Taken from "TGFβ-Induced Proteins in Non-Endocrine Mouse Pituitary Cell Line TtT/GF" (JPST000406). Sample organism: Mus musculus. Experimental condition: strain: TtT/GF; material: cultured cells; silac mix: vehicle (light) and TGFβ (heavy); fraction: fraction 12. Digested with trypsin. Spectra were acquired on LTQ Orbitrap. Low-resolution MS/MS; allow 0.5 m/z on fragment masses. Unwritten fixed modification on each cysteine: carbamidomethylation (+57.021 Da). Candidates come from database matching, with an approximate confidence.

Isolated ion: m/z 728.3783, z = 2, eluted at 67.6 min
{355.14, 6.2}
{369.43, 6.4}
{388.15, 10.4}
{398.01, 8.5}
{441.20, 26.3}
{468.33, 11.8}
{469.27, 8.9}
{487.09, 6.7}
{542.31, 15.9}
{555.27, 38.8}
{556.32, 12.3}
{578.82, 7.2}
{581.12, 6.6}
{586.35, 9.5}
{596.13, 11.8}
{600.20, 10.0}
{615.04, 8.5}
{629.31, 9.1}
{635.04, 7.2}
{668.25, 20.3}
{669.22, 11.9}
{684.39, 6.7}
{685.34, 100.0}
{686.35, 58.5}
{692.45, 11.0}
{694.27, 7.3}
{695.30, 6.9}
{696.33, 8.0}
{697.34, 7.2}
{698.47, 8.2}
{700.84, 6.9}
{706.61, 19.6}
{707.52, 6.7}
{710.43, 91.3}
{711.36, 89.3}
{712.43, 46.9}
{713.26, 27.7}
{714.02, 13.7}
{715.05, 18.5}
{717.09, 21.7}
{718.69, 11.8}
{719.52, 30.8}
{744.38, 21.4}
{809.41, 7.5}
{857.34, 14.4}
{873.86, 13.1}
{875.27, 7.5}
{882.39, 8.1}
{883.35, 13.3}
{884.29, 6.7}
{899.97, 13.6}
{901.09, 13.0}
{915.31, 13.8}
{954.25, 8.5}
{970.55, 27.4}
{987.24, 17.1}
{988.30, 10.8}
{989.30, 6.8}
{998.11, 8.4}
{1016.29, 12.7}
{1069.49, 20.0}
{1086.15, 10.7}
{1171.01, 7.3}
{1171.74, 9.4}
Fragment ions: y3 = 355.14, a5 = 487.09, y5 = 555.27, y5 13C = 556.32, y13++ = 685.34, b7 = 715.05, prec-H2O++ = 719.52
Putative peptide: SENIASLGESLAMK[Label:13C(6)], 0.35